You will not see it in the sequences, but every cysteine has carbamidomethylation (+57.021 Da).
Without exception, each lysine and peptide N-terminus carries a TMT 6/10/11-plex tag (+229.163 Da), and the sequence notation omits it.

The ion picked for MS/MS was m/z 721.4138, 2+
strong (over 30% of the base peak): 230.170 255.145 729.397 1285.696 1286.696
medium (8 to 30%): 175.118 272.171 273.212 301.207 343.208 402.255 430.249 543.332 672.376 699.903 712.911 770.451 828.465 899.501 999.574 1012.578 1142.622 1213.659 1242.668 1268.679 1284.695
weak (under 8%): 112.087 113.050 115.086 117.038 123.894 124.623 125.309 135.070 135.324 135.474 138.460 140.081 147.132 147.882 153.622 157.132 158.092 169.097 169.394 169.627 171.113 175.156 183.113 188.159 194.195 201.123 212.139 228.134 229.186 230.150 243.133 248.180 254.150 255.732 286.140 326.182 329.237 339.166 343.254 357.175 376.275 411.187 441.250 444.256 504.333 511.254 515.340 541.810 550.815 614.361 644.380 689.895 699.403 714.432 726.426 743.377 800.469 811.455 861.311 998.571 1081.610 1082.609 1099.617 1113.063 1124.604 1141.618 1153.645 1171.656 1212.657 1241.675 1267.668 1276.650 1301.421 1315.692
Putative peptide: AELEGVAVTAPR [very high]
Mods: only the fixed ones
Formula: C60[13C]4H109N16[15N]O20
Monoisotopic mass: 1440.8139 Da
Precursor error: -0.6 ppm
Intensity explained: 52%
Bonds covered: 11 of 11
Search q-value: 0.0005
From protein: Coiled-coil domain-containing protein 9 (Ccdc9, Q8VC31)
Protein's organism: Mus musculus
Neutral mass: 1440.813 Da
Order not shown by the fragments: none
Matched peaks: 112.087 = immonium R-NH3 | 158.092 = y1-NH3 | 169.097 = internal-AP | 171.113 = internal-VA | 175.118 = y1 | 183.113 = internal-VT-H2O | 201.123 = internal-VT | 228.134 = internal-GVA | 230.170 = whole tag | 243.133 = internal-EL | 255.145 = y2-NH3 | 272.171 = y2 | 273.212 = a1 | 286.140 = internal-EGV | 301.207 = b1 | 326.182 = y3-NH3 | 343.208 = y3 | 357.175 = internal-EGVA | 402.255 = a2 | 430.249 = b2 | 441.250 = y9-H2O++ | 444.256 = y4 | 515.340 = a3 | 543.332 = b3 | 614.361 = y6 | 644.380 = a4 | 672.376 = b4 | 729.397 = b5 | 770.451 = y8 | 800.469 = a6 | 828.465 = b6 | 899.501 = b7 | 998.571 = b8 | 1012.578 = y10 | 1081.610 = b9-H2O | 1099.617 = b9 | 1141.618 = y11

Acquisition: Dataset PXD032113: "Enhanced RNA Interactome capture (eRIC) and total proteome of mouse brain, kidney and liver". The sample material stems from Mus musculus. Experimental condition: strain: C57BL/6J; genotype: wild type. The protease here was trypsin. Which instrument? Orbitrap Fusion Lumos.